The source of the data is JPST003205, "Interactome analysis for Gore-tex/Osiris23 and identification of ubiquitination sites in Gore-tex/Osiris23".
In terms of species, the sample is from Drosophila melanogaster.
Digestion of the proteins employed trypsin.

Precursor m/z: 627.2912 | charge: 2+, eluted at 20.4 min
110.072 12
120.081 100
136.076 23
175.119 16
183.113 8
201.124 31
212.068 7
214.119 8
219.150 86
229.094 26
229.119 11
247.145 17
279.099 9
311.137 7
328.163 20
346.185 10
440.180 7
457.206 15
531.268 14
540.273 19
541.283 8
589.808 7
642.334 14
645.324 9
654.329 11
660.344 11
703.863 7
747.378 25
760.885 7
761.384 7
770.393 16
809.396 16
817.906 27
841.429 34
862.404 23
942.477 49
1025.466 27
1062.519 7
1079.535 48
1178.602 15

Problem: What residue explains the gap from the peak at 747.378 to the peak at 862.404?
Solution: The separation is 115.026, consistent with aspartate (D) at residue mass 115.027.

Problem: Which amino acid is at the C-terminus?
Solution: Arginine, symbol R.

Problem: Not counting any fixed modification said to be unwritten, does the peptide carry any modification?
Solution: None.

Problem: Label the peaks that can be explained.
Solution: 175.119 is y1+ +R, 346.185 is y3+ +GN, 660.344 is y6+ +SNL, 747.378 is y7+ +S, 862.404 is y8+ +D, 1025.466 is y9+ +Y, 229.119 is b2+ +EV, 642.334 is y6-H2O+, 201.124 is a2+, 136.076 is immonium Y

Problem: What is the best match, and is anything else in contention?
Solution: EVYDSSNLGNR, 99%

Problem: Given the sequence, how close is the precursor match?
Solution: We calculate m/z 627.2915, so the error is -0.4 ppm.

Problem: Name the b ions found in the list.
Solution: b2.